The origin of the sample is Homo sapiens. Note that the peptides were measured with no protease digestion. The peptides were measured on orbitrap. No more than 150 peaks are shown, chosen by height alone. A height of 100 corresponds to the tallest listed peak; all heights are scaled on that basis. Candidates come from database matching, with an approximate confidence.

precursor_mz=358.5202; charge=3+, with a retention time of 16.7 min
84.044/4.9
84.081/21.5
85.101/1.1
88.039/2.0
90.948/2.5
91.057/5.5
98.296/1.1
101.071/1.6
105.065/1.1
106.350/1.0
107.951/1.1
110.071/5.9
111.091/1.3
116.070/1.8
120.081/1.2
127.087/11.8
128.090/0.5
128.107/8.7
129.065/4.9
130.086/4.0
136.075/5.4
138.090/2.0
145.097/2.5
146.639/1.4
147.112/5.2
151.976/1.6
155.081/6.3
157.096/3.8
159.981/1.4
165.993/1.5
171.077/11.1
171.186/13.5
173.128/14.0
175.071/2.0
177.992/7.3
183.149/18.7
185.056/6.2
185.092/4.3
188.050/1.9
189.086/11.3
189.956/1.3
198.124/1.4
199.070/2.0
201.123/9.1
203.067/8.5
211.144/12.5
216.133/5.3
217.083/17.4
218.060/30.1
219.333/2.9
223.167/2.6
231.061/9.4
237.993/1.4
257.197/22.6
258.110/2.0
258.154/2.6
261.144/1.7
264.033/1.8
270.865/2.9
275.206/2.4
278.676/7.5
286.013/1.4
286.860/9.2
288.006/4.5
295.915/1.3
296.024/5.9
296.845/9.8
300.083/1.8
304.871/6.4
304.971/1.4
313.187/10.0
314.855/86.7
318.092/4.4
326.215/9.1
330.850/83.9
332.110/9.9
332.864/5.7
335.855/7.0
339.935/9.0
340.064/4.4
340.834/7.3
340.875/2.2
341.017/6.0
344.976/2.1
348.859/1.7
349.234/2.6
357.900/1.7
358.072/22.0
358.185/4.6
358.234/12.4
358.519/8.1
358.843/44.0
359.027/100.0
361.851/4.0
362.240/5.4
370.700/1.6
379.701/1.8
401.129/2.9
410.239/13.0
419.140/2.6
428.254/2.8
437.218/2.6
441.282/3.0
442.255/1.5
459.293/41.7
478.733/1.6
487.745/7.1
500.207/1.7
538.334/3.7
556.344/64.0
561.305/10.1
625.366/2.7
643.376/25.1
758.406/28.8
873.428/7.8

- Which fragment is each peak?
  147.112 y(1); 275.206 y(2); 362.240 y(3); 459.293 y(4); 556.344 y(5); 278.676 y(5)(2+); 643.376 y(6); 758.406 y(7); 379.701 y(7)(2+); 873.428 y(8); 437.218 y(8)(2+); 487.745 y(9)(2+); 201.123 b(2); 130.086 y(1)-17; 257.197 y(2)-18; 441.282 y(4)-18; 538.334 y(5)-18; 625.366 y(6)-18; 313.187 y(6)-18(2+); 370.700 y(7)-18(2+); 478.733 y(9)-18(2+); 173.128 a(2); 358.519 parent(3+); 300.083 internal-DDS-18; 318.092 internal-DDS; 332.110 internal-TDD; 410.239 internal-PPSK; 419.140 internal-TDDS; 84.081 K-17 immonium; 88.039 D immonium

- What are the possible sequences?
  VTDDSPPSKK (99%)

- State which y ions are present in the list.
  y1, y2, y3, y4, y5, y6, y7, y8 and y9.

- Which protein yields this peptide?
  Msx2-interacting protein (SPEN, Q96T58), residues 1218 to 1227.